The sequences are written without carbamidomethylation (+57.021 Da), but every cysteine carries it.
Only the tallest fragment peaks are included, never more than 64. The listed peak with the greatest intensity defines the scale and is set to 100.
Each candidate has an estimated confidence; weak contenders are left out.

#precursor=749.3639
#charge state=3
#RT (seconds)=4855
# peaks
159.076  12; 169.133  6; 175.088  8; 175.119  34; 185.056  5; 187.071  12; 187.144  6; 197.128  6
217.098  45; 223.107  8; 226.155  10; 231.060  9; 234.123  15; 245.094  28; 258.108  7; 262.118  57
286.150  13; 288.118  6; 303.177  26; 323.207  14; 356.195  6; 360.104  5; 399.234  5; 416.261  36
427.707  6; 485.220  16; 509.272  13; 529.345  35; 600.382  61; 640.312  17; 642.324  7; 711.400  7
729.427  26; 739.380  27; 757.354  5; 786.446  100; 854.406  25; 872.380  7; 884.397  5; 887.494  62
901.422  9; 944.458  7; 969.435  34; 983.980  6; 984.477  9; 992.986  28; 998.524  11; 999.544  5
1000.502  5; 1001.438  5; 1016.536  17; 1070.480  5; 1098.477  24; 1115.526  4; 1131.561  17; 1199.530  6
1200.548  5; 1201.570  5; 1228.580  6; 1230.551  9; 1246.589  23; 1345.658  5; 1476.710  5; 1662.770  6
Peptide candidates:
1. FNPPKADMVDDETGEALIQR, firm
Calculated monoisotopic mass: 2245.0685 Da
Precursor error: +0.6 ppm
Share of listed intensity explained: 74%
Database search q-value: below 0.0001
From protein: Adenylate kinase (adk, Q1LR08)
Residues: 137-156
Organism: Cupriavidus metallidurans
Precursor neutral mass: 2245.070 Da
Annotation:
ion	m/z
y1	175.119
y2	303.177
y3	416.261
y4	529.345
y5	600.382
y6	729.427
y7	786.446
y8	887.494
y9	1016.536
y10	1131.561
y11	1246.589
y12	1345.658
y13	1476.710
y15	1662.770
y17++	944.458
y18++	992.986
b2	262.118
b8	901.422
b10	1115.526
b11	1230.551
y2-NH3	286.150
y3-NH3	399.234
y9-H2O	998.524
y11-H2O	1228.580
y18-H2O++	983.980
y18-NH3++	984.477
b2-NH3	245.094
b8-NH3	884.397
a2	234.123
internal TG	159.076
internal AD	187.071
internal PK	226.155
internal DD	231.060
internal GEA	258.108
internal ETG	288.118
internal PPK	323.207
internal DDE	360.104
internal PPKAD	509.272
internal PPKADM	640.312
internal PKADMV	642.324

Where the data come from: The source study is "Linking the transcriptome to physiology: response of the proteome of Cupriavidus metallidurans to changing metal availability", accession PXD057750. Material from Cupriavidus metallidurans CH34 was analysed. The proteins underwent trypsin digestion. Instrument: Orbitrap Exploris 480, HCD.